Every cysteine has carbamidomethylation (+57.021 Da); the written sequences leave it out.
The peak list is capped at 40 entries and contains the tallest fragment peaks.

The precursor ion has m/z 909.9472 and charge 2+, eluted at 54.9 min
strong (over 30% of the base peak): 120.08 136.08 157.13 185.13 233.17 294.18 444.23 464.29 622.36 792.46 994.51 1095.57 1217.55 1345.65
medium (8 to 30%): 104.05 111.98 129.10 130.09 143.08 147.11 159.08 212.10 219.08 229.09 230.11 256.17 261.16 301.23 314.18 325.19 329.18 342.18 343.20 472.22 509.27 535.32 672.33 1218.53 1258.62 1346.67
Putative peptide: LAASMSYTSDGISAGIFK 90%
Modified residues: none; Elemental formula: C80H127N19O27S; Calculated monoisotopic mass: 1817.8870 Da; Precursor error: -3.9 ppm; Share of listed intensity explained: 70%; Backbone bonds with an ion: 10 of 17; Source protein: M18 family aminopeptidase (TPE_0818, S6A870); Position in protein: 344-361; Observed mass: 1817.880 Da; Stretches of unproven order: L1-A2, M5-Y7, T8-D10, G11-I12, G15-I16
Peak annotations: y1 +K at 147.11 | y2 +F at 294.18 | y4 +GI at 464.29 | y5 +A at 535.32 | y6 +S at 622.36 | y8 +GI at 792.46 | y11 +TSD at 1095.57 | b2 +LA at 185.13 | b3 +A at 256.17 | b4 +S at 343.20 | y1-H2O at 129.10 | y1-NH3 at 130.09 | b4-H2O at 325.19 | a2 at 157.13 | internal AA at 143.08 | internal AS at 159.08 | internal AAS-H2O at 212.10 | internal SM at 219.08 | internal AAS at 230.11 | internal IF-CO at 233.17 | internal IF at 261.16 | internal GISA at 329.18 | imm. M at 104.05 | imm. F at 120.08 | imm. Y at 136.08

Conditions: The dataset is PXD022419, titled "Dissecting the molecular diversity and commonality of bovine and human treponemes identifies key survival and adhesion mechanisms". Conditions of this sample: organism: Treponema pedis; material: cell pellet. Protease: trypsin. Instrument: Q Exactive.